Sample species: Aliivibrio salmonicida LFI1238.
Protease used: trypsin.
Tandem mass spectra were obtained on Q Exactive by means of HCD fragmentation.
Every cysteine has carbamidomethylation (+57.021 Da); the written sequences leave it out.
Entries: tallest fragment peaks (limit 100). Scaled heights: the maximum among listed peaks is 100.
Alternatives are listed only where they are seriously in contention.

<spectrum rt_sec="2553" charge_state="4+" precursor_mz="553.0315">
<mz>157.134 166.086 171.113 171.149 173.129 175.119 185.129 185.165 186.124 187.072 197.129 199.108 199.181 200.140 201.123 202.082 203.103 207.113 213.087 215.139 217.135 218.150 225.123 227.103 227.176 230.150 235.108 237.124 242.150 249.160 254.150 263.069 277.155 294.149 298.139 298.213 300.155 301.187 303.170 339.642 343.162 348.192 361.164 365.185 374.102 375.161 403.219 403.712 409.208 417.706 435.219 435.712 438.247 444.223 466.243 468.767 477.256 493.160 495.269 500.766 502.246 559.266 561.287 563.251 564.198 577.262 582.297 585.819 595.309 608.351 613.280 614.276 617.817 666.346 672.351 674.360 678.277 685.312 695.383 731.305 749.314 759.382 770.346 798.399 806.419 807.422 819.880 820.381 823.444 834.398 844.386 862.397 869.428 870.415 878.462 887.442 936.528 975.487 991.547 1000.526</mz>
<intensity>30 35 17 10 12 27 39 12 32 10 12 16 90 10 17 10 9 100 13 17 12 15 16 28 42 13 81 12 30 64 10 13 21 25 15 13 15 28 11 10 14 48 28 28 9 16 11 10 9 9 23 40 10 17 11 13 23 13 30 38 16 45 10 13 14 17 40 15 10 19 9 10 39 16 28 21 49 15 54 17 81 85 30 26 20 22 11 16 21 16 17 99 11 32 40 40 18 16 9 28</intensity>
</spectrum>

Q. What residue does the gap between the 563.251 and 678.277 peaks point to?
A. The difference is 115.026, which corresponds to aspartate (D), residue mass 115.027.

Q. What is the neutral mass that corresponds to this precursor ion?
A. 2208.097 Da, calculated as (m/z − 1.00728) × 4.

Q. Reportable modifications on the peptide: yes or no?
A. Yes, specifically oxidation on M5 and oxidation on M19.

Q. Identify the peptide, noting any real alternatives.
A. {"GKTEM(ox)DALIAYLQSLGHAM(ox)K": "confident, 99%"}

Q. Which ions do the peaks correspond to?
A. 186.124 = b2 | 230.150 = y2-CH4SO | 294.149 = y2 | 298.213 = int(ALI) | 300.155 = int(DAL) | 301.187 = y3-CH4SO | 339.642 = b6^2 | 348.192 = int(IAY) | 365.185 = y3 | 375.161 = b7^2 | 435.219 = y8-H2O^2 | 435.712 = y8-NH3^2 | 438.247 = y4-CH4SO | 444.223 = y8^2 | 468.767 = y9-CH4SO^2 | 493.160 = int(TEM(ox)D) | 495.269 = y5-CH4SO | 500.766 = y9^2 | 502.246 = y4 | 559.266 = y5 | 563.251 = b5 | 582.297 = y10^2 | 585.819 = y11-CH4SO^2 | 608.351 = y6-CH4SO | 614.276 = b6-CH4SO | 617.817 = y11^2 | 672.351 = y6 | 674.360 = y12^2 | 678.277 = b6 | 685.312 = b7-CH4SO | 695.383 = y7-CH4SO | 731.305 = b7-H2O | 749.314 = b7 | 759.382 = y7 | 798.399 = b8-CH4SO | 823.444 = y8-CH4SO | 834.398 = a8 | 844.386 = b8-H2O | 862.397 = b8 | 869.428 = y8-H2O | 870.415 = y8-NH3 | 887.442 = y8 | 936.528 = y9-CH4SO | 975.487 = b9 | 1000.526 = y9